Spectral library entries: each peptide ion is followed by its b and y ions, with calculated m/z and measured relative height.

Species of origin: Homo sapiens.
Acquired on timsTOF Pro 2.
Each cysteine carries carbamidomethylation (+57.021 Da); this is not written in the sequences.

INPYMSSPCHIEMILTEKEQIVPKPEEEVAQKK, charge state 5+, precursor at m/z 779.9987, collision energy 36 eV
mz 228.13, intensity 113, label b2 | mz 474.30, intensity 175, label y4 | mz 488.25, intensity 443, label b4 | mz 529.28, intensity 330, label y9²⁺ |
mz 641.85, intensity 278, label y11²⁺ | mz 650.79, intensity 463, label b11²⁺ | mz 691.39, intensity 494, label y12²⁺ | mz 747.93, intensity 999, label y13²⁺ |
mz 811.96, intensity 206, label y14²⁺ | mz 831.46, intensity 494, label y7 | mz 876.48, intensity 494, label y15²⁺ | mz 940.53, intensity 247, label y16²⁺ |
mz 1055.57, intensity 237, label y18²⁺ | mz 1057.55, intensity 515, label y9 | mz 1112.12, intensity 381, label y19²⁺ | mz 1168.66, intensity 258, label y20²⁺ |
mz 1282.70, intensity 350, label y11 | mz 1298.70, intensity 381, label y22²⁺

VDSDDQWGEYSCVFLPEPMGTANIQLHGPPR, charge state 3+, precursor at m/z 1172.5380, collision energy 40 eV
mz 426.25, intensity 154, label y4 | mz 516.29, intensity 784, label y9²⁺ | mz 532.19, intensity 522, label b5 | mz 551.81, intensity 999, label y10²⁺ |
mz 660.25, intensity 154, label b6 | mz 676.39, intensity 676, label y6 | mz 744.89, intensity 830, label y14²⁺ | mz 809.41, intensity 692, label y15²⁺ |
mz 846.33, intensity 922, label b7 | mz 857.94, intensity 907, label y16²⁺ | mz 914.48, intensity 907, label y17²⁺ | mz 988.01, intensity 461, label y18²⁺ |
mz 1032.39, intensity 707, label b9 | mz 1161.08, intensity 400, label y21²⁺ | mz 1242.61, intensity 415, label y22²⁺ | mz 1335.64, intensity 722, label y24²⁺ |
mz 1428.68, intensity 476, label y25²⁺ | mz 1541.58, intensity 338, label b13 | mz 1688.65, intensity 184, label b14

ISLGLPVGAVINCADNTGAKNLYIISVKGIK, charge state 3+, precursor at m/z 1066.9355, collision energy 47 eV
mz 201.12, intensity 999, label b2 | mz 371.23, intensity 753, label b4 | mz 445.31, intensity 164, label y4 | mz 484.31, intensity 688, label b5 |
mz 581.37, intensity 720, label b6 | mz 631.41, intensity 770, label y6 | mz 680.43, intensity 180, label b7 | mz 737.46, intensity 410, label b8 |
mz 857.58, intensity 508, label y8 | mz 1020.65, intensity 802, label y9 | mz 1033.06, intensity 655, label y19²⁺ | mz 1196.16, intensity 328, label y22²⁺ |
mz 1260.19, intensity 753, label y24²⁺ | mz 1284.70, intensity 393, label b25²⁺ | mz 1309.72, intensity 360, label y25²⁺ | mz 1358.25, intensity 442, label y26²⁺

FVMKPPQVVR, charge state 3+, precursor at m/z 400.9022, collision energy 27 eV
mz 274.19, intensity 578, label y2 | mz 299.69, intensity 782, label y5²⁺ | mz 348.21, intensity 361, label y6²⁺ | mz 373.26, intensity 770, label y3 |
mz 412.26, intensity 638, label y7²⁺ | mz 501.31, intensity 505, label y4 | mz 598.37, intensity 867, label y5 | mz 695.42, intensity 999, label y6 |
mz 823.51, intensity 385, label y7